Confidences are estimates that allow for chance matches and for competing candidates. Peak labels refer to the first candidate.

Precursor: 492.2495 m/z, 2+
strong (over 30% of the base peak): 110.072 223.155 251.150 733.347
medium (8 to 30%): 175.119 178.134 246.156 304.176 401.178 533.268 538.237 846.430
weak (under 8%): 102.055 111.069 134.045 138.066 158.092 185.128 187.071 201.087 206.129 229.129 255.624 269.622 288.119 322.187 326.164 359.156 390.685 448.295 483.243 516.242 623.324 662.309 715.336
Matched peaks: 175.12 (y1); 246.16 (y2); 533.27 (y5); 662.31 (y6); 733.35 (y7); 846.43 (y8); 251.15 (b2); 322.19 (b3); 158.09 (y1-NH3); 229.13 (y2-NH3); 516.24 (y5-NH3); 715.34 (y7-H2O); 304.18 (b3-H2O); 223.16 (a2); 483.24 (prec-H2O 2+); 185.13 (LA internal); 187.07 (GE internal); 201.09 (AE internal); 288.12 (ETG internal); 359.16 (AETG internal); 102.06 (imm. E); 110.07 (imm. H)
Proposed peptide: HLAETGEAR, very strong, 99%
Elemental formula: C40H66N14O15
Calculated mass: 982.4832 Da
Precursor mass error: +1.3 ppm
Matched intensity: 82%
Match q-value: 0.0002
Protein: DUF1400 domain-containing protein (Synpcc7942_2609, Q31JY0)
Protein positions: 46-54
Taxon: Synechococcus elongatus
Measured neutral mass: 982.484 Da
Stretches of unproven order: T5-E7

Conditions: Sampled organism(s): Synechococcus elongatus PCC 7942 = FACHB-805. Digestion was done with trypsin. The measurements were made on Q Exactive.